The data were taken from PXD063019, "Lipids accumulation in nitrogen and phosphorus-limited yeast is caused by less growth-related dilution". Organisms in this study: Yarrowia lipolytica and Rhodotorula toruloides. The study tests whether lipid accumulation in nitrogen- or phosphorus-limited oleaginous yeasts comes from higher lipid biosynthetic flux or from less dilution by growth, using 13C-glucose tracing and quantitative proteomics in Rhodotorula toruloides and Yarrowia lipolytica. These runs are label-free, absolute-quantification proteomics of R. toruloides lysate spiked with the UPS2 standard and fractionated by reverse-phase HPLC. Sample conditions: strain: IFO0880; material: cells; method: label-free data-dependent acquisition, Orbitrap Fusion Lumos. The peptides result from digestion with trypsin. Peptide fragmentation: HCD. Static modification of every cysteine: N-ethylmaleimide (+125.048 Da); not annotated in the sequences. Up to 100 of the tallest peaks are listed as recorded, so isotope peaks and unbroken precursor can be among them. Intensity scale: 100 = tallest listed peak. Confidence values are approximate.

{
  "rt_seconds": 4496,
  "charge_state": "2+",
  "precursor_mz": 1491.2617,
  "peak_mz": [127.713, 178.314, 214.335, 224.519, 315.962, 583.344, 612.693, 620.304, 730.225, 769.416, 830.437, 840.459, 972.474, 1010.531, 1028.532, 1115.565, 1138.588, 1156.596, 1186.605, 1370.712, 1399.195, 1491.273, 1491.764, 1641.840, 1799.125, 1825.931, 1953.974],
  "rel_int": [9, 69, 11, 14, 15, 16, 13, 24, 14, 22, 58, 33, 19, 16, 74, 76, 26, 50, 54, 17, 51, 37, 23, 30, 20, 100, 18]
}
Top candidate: LAPSTLWASTQPSPSSAIASPTPLSSSSPR 0.90
Modifications: none; Formula: C130H209N35O45; Calculated monoisotopic mass: 2980.5142 Da; Intensity explained: 73%; From protein: Mon2 C-terminal domain-containing protein (FGENESH: predicted gene_15.88, A0A0K3CUK1); Position in protein: 1428-1457; Neutral mass: 2980.509 Da; Residues the ladder does not order: L1-A2, P3-L6, S9-T10, P12-S13, P14-S16, A17-I18, P21-T22, P23-L24, S25-R30
Peaks accounted for: 620.304 -> y6, 830.437 -> y8, 1115.565 -> y11, 1186.605 -> y12, 1370.712 -> y14, 1641.840 -> y17, 1825.931 -> y19, 1399.195 -> y28²⁺, 583.344 -> b6, 769.416 -> b7, 840.459 -> b8, 1028.532 -> b10, 1156.596 -> b11, 1953.974 -> b20, 1010.531 -> b10-H2O, 1138.588 -> b11-H2O